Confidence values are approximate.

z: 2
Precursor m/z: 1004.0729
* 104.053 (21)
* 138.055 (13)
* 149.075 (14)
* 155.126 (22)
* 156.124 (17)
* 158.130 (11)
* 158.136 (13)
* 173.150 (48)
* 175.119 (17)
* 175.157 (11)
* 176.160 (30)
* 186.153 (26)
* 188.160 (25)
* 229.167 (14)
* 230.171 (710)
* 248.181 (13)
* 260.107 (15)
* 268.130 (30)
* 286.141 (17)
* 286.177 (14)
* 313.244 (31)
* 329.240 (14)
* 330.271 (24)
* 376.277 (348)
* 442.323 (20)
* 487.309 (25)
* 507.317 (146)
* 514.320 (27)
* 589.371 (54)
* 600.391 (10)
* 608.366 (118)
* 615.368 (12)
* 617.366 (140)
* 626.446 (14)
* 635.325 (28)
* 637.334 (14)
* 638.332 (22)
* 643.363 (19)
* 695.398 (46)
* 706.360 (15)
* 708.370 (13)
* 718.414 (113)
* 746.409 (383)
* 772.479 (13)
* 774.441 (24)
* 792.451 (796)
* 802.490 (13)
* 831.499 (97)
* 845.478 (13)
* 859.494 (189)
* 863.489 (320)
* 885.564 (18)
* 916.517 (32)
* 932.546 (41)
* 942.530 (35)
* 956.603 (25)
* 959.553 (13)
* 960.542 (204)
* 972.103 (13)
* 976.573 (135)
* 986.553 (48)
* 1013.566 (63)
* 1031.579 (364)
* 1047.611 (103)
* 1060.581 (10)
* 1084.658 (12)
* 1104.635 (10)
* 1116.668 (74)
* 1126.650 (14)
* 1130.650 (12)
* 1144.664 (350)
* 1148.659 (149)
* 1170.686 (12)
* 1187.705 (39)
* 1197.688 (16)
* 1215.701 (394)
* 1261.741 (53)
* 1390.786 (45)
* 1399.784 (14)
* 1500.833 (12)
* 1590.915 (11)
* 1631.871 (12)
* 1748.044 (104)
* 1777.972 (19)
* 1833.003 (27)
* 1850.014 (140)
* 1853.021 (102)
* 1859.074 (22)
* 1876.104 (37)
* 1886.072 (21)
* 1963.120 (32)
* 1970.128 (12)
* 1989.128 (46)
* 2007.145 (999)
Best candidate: MQK(+229.16)EITALAPSTMK(+229.16) - 0.99
Elemental formula: C82[13C]8H157N19[15N]2O25S2; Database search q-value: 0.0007; Residues the ladder does not order: none
Fragment ions: 104.053 = imm. M | 230.171 = cleaved tag | 260.107 = b2 | 268.130 = internal PST-H2O | 286.141 = internal PST | 286.177 = internal ITA | 376.277 = y1 | 487.309 = internal K(+229.16)E | 507.317 = y2 | 589.371 = a3 | 600.391 = internal K(+229.16)EI | 608.366 = y3 | 615.368 = internal QK(+229.16)E | 617.366 = b3 | 695.398 = y4 | 718.414 = a4 | 746.409 = b4 | 774.441 = y5-H2O | 792.451 = y5 | 831.499 = a5 | 845.478 = y6-H2O | 859.494 = b5 | 863.489 = y6 | 932.546 = a6 | 942.530 = b6-H2O | 959.553 = y7-NH3 | 960.542 = b6 | 976.573 = y7 | 1013.566 = b7-H2O | 1031.579 = b7 | 1047.611 = y8 | 1116.668 = a8 | 1126.650 = b8-H2O | 1130.650 = y9-H2O | 1144.664 = b8 | 1148.659 = y9 | 1187.705 = a9 | 1197.688 = b9-H2O | 1215.701 = b9 | 1261.741 = y10 | 1390.786 = y11 | 1399.784 = b11 | 1500.833 = b12 | 1631.871 = b13 | 1748.044 = y12 | 1859.074 = y13-NH3 | 1876.104 = y13 | 2007.145 = precursor

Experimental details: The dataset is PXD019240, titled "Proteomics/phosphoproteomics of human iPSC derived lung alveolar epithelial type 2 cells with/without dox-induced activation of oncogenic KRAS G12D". Organism: Homo sapiens. Sample details: strain: iPSC line with NKX2-1 GFP and SFTPC tdTomato reporters; material: iPSC-derived alveolar epithelial type 2 cells; genotype: doxycycline-inducible KRAS G12D in AAVS1; extract: whole proteome; tmt mix: doxycycline vs vehicle. Digestion protease: trypsin. Acquisition instrument: Q Exactive HF-X. Peaks come from MaxQuant's processed lists, in which most multiply charged fragments are given as 1+.